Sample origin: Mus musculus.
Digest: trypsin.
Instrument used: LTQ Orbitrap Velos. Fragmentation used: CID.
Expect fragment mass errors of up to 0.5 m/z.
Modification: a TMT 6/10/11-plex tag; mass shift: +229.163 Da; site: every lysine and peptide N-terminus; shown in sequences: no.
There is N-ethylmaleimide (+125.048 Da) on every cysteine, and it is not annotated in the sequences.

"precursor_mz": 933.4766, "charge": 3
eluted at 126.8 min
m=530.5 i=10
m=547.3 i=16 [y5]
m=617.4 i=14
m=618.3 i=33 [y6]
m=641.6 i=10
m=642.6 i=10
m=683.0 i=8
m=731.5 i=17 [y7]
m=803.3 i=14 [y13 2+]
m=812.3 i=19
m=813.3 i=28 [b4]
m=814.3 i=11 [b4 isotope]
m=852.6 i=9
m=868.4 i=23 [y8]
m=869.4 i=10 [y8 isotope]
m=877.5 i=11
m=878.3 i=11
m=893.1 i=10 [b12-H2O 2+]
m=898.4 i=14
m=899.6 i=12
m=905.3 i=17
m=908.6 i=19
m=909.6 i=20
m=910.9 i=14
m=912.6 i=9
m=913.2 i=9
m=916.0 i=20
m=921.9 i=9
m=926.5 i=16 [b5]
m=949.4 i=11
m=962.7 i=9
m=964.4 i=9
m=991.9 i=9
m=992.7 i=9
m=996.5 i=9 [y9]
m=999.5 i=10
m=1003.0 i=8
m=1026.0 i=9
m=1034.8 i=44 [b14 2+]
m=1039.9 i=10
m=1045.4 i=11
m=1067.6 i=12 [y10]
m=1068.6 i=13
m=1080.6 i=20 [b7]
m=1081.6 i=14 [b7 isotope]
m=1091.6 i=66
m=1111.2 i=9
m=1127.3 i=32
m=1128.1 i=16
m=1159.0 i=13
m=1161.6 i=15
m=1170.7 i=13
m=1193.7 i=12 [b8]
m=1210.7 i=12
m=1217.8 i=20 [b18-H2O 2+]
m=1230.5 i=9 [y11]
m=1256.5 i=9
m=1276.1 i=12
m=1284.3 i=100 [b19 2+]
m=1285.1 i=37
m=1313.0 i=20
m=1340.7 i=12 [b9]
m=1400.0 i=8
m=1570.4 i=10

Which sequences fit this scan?
QVCQLPGLFCYAQHIASIDGR, 99%

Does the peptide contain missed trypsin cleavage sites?
None were missed.

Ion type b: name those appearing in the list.
b4, b5, b7, b8, b9, b14 and b19.

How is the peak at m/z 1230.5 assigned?
The m/z 1230.5 peak is y11, meaning the last 11 residues (YAQHIASIDGR), charge 1+.

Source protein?
Mitochondrial carrier homolog 2 (Mtch2, Q791V5), residues 47 to 67.